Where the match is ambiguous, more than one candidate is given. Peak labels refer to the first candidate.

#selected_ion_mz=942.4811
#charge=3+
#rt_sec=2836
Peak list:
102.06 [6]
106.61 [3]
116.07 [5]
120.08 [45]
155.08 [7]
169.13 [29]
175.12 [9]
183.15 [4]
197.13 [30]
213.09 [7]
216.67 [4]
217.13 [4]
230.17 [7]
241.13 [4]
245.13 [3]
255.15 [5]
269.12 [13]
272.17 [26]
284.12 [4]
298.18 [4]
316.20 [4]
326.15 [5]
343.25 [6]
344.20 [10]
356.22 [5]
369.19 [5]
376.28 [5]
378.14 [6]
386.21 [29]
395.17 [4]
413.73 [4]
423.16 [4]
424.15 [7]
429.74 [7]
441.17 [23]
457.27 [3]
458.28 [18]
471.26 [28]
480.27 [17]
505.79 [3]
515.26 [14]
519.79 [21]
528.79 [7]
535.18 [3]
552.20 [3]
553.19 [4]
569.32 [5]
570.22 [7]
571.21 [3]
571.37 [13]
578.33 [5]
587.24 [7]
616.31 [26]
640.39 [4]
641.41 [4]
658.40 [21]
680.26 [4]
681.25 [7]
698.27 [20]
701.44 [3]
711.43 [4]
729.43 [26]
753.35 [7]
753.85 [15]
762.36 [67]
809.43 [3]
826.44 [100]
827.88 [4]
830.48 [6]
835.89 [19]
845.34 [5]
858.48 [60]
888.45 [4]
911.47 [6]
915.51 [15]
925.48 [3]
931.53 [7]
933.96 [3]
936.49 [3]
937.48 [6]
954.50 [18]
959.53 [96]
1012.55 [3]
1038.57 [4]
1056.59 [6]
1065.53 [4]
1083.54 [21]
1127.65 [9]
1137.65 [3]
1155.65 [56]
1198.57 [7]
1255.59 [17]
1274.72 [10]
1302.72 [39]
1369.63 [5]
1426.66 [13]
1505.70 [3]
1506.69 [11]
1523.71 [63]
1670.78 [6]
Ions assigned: y1 +R = 175.12 | y2 +P = 272.17 | y3 +N = 386.21 | y4 +E = 515.26 | y5 +T = 616.31 | y7 +PL = 826.44 | y7²⁺ = 413.73 | y8 +Q = 954.50 | y9 +E = 1083.54 | y10 +D = 1198.57 | y11 +G = 1255.59 | y12 +N = 1369.63 | y13 +G = 1426.66 | y14 +P = 1523.71 | y14²⁺ = 762.36 | y15 +F = 1670.78 | y15²⁺ = 835.89 | b1 +(tmt)-L = 343.25 | b2 +D = 458.28 | b3 +L = 571.37 | b4 +S = 658.40 | b5 +A = 729.43 | b6 +E = 858.48 | b7 +T = 959.53 | b8 +P = 1056.59 | b9 +V = 1155.65 | b10 +F = 1302.72 | y2-NH3 = 255.15 | y3-NH3 = 369.19 | y8-H2O = 936.49 | y8-NH3 = 937.48 | y9-H2O = 1065.53 | y14-H2O = 1505.70 | y14-NH3 = 1506.69 | y14-H2O²⁺ = 753.35 | y14-NH3²⁺ = 753.85 | b4-H2O = 640.39 | b5-H2O = 711.43 | b8-H2O = 1038.57 | a5 = 701.44 | a6 = 830.48 | a7 = 931.53 | a9 = 1127.65 | a10 = 1274.72 | int. PG = 155.08 | int. PV-CO = 169.13 | int. PV = 197.13 | int. FP-CO = 217.13 | int. FP = 245.13 | int. PGN = 269.12 | int. TPV = 298.18 | int. PGNG = 326.15 | int. PVF = 344.20 | int. PGNGD = 441.17 | int. PGNGDE = 570.22 | immonium E = 102.06 | immonium F = 120.08 | tag ion = 230.17
Best match: (tmt)-LDLSAETPVFPGNGDEQPLTENPR
Probability: 99%
Elemental formula: C120[13C]4H194N31[15N]O43
Precursor error: +4.7 ppm
Explained intensity: 81%
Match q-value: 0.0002
Protein: Pro-opiomelanocortin (Pomc, P01194)
Organism: Rattus norvegicus

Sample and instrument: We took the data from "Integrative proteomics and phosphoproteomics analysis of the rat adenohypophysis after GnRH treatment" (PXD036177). The analysed material came from Rattus norvegicus. Experimental condition: material: adenohypophysis; multiplexed conditions: negative control and GnRH (gonadorelin) treated. Protease used: trypsin. Tandem mass spectra were obtained on Q Exactive HF by means of HCD fragmentation.